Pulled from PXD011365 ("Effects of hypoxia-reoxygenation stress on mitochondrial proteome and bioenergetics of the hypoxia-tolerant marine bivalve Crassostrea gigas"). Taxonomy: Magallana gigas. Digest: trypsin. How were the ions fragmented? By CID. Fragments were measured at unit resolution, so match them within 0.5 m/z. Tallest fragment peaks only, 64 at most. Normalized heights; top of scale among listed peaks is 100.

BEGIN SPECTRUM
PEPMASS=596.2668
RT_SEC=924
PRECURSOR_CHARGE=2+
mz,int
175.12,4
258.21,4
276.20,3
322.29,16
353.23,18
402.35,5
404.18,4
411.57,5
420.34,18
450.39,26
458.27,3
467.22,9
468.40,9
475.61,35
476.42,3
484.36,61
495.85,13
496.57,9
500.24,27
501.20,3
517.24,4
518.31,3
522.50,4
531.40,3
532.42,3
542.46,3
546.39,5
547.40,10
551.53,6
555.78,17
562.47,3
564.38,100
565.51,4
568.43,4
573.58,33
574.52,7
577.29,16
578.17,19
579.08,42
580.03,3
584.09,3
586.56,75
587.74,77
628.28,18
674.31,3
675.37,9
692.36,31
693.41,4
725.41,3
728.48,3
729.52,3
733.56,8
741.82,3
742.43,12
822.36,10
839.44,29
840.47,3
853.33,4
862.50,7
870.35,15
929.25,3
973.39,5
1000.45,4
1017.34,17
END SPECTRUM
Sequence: [Gln->pyro-Glu]-QIQM[Oxidation]QNQM[Oxidation]R
Est. probability: 99%
Mods: cyclisation to pyroglutamate on the N-terminus, oxidation on M4 and oxidation on M8 | Theoretical neutral mass: 1190.5172 Da | Error: +1.5 ppm | Share of listed intensity explained: 58% | Bond coverage: 7 of 8 | Stretches of unproven order: Q1-I2
Assigned peaks: 564.38: y4 | 587.74: p-H2O++ | 484.36: y7++ | 692.36: y5 | 839.44: y6 | 500.24: b4 | 450.39: y3 | 353.23: b3 | 628.28: b5 | 420.34: y6++ | 1017.34: b8 | 322.29: y2 | 870.35: b7 | 742.43: b6 | 547.40: y4-NH3 | 822.36: y6-NH3 | 675.37: y5-NH3 | 693.41: y5 isotope | 565.51: y4 isotope | 853.33: b7-NH3 | 1000.45: b8-NH3 | 175.12: y1 | 840.47: y6 isotope | 725.41: b6-NH3 | 501.20: b4 isotope | 674.31: y5-H2O